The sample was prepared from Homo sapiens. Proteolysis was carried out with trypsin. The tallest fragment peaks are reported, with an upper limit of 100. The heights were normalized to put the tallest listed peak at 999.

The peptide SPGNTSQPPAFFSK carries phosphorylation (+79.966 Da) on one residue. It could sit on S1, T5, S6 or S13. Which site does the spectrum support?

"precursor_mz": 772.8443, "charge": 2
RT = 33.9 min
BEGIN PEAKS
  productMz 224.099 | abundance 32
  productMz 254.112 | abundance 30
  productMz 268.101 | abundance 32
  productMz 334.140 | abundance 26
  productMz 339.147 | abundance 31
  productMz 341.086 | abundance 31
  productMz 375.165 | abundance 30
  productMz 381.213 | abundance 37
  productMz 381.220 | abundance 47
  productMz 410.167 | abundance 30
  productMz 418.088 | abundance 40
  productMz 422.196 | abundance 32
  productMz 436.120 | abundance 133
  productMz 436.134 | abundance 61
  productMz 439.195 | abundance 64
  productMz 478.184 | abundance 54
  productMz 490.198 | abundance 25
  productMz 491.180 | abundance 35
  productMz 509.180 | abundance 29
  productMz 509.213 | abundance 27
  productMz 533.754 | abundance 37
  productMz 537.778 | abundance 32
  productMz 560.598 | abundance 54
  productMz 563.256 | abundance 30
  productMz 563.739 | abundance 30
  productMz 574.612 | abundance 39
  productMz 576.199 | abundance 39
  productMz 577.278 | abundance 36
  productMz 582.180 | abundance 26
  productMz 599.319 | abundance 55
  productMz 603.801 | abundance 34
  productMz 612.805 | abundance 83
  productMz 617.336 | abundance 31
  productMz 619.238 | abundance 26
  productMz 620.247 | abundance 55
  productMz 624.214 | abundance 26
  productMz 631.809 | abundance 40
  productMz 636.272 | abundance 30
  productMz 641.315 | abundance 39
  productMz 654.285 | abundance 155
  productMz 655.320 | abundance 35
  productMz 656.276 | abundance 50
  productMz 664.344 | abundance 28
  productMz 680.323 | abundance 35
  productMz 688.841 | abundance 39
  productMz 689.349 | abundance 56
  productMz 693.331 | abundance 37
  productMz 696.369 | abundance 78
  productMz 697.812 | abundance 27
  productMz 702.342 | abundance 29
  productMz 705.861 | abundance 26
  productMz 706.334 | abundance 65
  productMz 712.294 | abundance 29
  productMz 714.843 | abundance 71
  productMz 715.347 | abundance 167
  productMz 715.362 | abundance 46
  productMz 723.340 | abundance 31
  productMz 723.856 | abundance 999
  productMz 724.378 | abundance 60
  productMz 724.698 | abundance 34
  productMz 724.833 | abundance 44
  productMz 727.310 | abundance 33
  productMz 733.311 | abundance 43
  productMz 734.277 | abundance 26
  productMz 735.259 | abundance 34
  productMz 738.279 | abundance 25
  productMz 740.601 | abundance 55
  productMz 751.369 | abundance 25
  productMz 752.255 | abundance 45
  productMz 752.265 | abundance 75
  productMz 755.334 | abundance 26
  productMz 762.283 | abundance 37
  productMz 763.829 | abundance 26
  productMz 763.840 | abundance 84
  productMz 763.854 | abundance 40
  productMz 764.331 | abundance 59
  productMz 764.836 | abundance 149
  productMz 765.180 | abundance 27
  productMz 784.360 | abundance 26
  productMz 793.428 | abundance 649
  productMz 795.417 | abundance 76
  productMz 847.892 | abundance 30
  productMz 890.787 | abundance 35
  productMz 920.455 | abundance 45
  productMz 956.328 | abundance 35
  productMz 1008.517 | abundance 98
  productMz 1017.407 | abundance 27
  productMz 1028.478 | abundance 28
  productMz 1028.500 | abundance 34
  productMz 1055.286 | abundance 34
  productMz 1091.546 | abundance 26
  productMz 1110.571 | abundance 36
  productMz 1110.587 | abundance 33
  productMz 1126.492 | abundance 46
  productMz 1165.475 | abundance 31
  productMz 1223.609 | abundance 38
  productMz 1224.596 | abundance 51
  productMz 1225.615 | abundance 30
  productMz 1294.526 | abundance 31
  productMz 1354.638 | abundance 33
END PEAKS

There is a fit between b4 at 436.120, y13^2+ at 689.349 and y11 at 1223.609 and S1, and none between b4 at 436.120, y13^2+ at 689.349 and y11 at 1223.609 and T5. The site that agrees with b4 at 436.120, y13^2+ at 689.349 and y9 at 1008.517 is S1 and not S6. The modification must be on S1, not on S13, to fit b4 at 436.120, y7 at 793.428 and y9 at 1008.517. S1 is the modified position, so the peptide reads S(ph)PGNTSQPPAFFSK.

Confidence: very high, 99%
Peak labels:
y3 +FSK: 381.21
y5 +AF: 599.32
y6 +P: 696.37
y7 +P: 793.43
y9 +SQ: 1008.52
y11 +NT: 1223.61
y13^2+ +PG: 689.35
b4: 436.12
b6 +TS: 624.21
b7 +Q: 752.27
b10 +PPA: 1017.41
y10-H2O: 1091.55
y11-NH3^2+: 603.80
y12-H2O^2+: 631.81
b3-H3PO4: 224.10
b5-H3PO4: 439.20
b7-H3PO4: 654.29
b12-NH3: 1294.53
parent-H3PO4^2+: 723.86
parent-H2O^2+: 763.84
parent-NH3^2+: 764.33